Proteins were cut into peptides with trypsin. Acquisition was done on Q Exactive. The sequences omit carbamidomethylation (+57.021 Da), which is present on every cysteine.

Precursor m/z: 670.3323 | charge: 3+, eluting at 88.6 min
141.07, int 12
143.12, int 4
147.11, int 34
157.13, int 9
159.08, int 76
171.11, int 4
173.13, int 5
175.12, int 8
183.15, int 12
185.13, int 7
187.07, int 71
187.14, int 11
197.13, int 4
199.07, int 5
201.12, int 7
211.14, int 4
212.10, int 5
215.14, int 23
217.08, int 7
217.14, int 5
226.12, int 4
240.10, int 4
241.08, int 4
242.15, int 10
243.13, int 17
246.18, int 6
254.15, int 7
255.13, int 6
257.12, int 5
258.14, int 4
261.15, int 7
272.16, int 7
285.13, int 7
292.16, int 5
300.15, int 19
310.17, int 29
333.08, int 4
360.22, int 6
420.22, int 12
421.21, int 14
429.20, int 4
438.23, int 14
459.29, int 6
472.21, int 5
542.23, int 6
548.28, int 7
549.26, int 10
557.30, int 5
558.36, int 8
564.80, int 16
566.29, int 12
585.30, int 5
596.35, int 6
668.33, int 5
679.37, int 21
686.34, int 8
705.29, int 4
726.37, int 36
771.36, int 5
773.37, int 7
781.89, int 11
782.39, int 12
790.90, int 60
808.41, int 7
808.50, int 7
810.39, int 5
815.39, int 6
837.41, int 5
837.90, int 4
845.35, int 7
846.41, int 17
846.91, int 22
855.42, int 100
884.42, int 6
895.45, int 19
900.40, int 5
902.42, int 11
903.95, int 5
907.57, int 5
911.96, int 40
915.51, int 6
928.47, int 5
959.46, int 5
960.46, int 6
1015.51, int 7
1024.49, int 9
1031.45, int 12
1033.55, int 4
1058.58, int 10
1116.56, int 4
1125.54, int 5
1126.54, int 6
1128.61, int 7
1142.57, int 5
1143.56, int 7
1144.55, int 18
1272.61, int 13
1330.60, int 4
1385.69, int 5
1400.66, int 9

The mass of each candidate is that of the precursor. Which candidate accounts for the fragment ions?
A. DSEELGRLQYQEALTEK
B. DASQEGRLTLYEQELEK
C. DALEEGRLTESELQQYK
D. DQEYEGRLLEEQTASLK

C fits best. Counting the matched b and y ions gives 2 for A, 3 for B, 18 for C and 1 for D.

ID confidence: 99%
Peaks accounted for: 147.11: y(1), 157.13: internal AL-CO, 159.08: a(2), 185.13: internal AL, 187.07: b(2), 187.14: internal LT-CO, 197.13: internal LT-H2O, 199.07: internal ES-H2O, 215.14: internal LT, 217.08: internal ES, 242.15: internal LQ, 243.13: internal LE, 257.12: internal QQ, 272.16: a(3), 292.16: y(2)-H2O, 300.15: b(3), 310.17: y(2), 420.22: y(3)-H2O, 421.21: y(3)-NH3, 429.20: b(4), 438.23: y(3), 472.21: internal EEGR, 548.28: y(4)-H2O, 549.26: y(4)-NH3, 566.29: y(4), 679.37: y(5), 726.37: y(12)^2, 771.36: b(7), 781.89: y(13)-H2O^2, 782.39: y(13)-NH3^2, 790.90: y(13)^2, 808.41: y(6), 846.41: y(14)-H2O^2, 846.91: y(14)-NH3^2, 855.42: y(14)^2, 895.45: y(7), 911.96: y(15)^2, 1024.49: y(8), 1125.54: y(9), 1126.54: y(9) M+1, 1330.60: b(12)